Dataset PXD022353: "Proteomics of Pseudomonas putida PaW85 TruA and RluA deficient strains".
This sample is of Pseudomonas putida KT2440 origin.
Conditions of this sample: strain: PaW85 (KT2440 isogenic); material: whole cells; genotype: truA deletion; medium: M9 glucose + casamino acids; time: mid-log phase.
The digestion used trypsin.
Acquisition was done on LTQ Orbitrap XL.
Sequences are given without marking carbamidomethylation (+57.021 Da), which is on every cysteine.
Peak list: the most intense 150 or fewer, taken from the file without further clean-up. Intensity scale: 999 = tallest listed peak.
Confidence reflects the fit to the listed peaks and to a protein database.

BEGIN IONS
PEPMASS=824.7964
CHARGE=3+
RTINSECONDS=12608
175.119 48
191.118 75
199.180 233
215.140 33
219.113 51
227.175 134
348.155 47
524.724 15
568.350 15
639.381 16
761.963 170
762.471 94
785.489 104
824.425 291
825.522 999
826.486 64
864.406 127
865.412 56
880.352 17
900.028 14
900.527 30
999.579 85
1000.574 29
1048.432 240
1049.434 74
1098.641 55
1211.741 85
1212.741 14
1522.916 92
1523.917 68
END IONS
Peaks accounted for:
785.489,y8+
999.579,y10+ +DV
1098.641,y11+ +V
1211.741,y12+ +L
1522.916,y15+ +PTI
761.963,y15++
826.486,y16++ +E
900.028,y17++ +F
227.175,b2+ +LI
199.180,a2+
215.140,int TI
762.471,y15++ iso1
1000.574,y10+ iso1
1212.741,y12+ iso1
1523.917,y15+ iso1
Sequences that fit:
* LIEGNFFEPTILVDVPKTAAVAK (prob. 45%)
* IIEGNFFEPTILVDVPKTAAVAK (prob. 45%)
Leucine and isoleucine cannot be told apart here.
Measured neutral mass: 2471.367 Da